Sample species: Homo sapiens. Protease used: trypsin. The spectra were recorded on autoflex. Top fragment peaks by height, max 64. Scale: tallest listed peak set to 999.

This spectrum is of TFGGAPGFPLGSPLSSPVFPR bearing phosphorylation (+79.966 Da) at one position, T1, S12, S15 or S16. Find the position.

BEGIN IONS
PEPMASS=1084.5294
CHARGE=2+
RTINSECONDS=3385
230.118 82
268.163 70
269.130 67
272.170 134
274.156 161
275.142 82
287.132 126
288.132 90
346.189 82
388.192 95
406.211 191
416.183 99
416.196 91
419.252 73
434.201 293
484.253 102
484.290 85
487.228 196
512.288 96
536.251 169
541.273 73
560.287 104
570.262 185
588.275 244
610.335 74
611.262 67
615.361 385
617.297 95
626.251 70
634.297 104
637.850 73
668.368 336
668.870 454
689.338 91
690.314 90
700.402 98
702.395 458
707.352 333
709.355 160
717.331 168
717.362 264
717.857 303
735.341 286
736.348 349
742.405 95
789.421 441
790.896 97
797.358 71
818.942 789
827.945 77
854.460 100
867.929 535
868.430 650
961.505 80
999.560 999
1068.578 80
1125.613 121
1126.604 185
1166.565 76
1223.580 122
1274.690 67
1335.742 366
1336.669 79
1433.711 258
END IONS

y(7) at 789.421 and y(9) at 999.560 can be matched with the modification on S12, but not with it on S15. y(6) at 702.395, y(7) at 789.421 and y(9) at 999.560 can be explained by S12 but not by S16. S12, not T1, is consistent with b(5) at 434.201, b(8) at 735.341 and y(16)++ at 867.929. The residue carrying it is S12: TFGGAPGFPLGS[Phospho]PLSSPVFPR.

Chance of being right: 0.99
What each peak is: 268.163 = int(PLG) | 272.170 = y(2) | 288.132 = b(3)-H2O | 406.211 = a(5) | 416.196 = b(5)-H2O | 434.201 = b(5) | 512.288 = int(PGFPL) | 570.262 = b(7)-H2O | 588.275 = b(7) | 615.361 = y(5) | 668.368 = y(13)-H3PO4++ | 668.870 = y(13)-H3PO4++ iso1 | 702.395 = y(6) | 707.352 = a(8) | 717.331 = b(8)-H2O | 717.362 = y(13)++ | 717.857 = y(13)++ iso1 | 735.341 = b(8) | 789.421 = y(7) | 790.896 = y(14)++ | 818.942 = y(16)-H3PO4++ | 854.460 = y(17)-H3PO4++ | 867.929 = y(16)++ | 868.430 = y(16)++ iso1 | 999.560 = y(9) | 1068.578 = y(10)-H3PO4 | 1125.613 = y(11)-H3PO4 | 1166.565 = y(10) | 1223.580 = y(11) | 1335.742 = y(13)-H3PO4 | 1336.669 = y(12) | 1433.711 = y(13)